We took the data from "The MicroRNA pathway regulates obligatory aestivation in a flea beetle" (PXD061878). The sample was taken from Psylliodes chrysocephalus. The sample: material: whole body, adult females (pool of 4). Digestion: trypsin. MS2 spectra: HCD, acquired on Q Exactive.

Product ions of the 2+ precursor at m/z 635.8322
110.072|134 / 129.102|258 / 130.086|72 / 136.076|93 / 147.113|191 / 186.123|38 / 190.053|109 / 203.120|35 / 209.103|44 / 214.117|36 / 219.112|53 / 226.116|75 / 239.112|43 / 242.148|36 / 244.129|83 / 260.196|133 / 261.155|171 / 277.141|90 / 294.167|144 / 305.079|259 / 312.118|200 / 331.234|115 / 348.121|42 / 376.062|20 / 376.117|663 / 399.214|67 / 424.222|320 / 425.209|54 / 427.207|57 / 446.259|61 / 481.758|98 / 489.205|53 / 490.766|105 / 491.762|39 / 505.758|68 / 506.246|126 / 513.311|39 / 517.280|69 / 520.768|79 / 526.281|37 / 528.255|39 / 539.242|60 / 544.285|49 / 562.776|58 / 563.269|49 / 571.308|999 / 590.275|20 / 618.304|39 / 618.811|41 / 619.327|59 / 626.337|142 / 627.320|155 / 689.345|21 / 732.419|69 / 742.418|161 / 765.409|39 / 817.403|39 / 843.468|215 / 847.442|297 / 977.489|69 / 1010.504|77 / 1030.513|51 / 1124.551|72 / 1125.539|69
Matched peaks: 110.072 is imm(H), 129.102 is y1-H2O, 130.086 is y1-NH3, 136.076 is imm(Y), 147.113 is y1, 244.129 is y2-NH3, 261.155 is y2, 277.141 is b2-NH3, 294.167 is b2, 424.222 is y3, 505.758 is b8++, 506.246 is b4, 539.242 is y4, 562.776 is b9++, 619.327 is b5, 627.320 is parent-NH3++, 732.419 is b6, 765.409 is y6, 847.442 is b7, 977.489 is y8, 1010.504 is b8, 1124.551 is b9
Matches: {"HRPDLIDYNK": "99%"}
Monoisotopic mass: 1269.6466 Da
Error: +2.6 ppm
Explained intensity: 37%
From protein: Alpha-actinin, sarcomeric (PSYICH_LOCUS5733, A0A9P0CRR4)
Precursor neutral mass: 1269.650 Da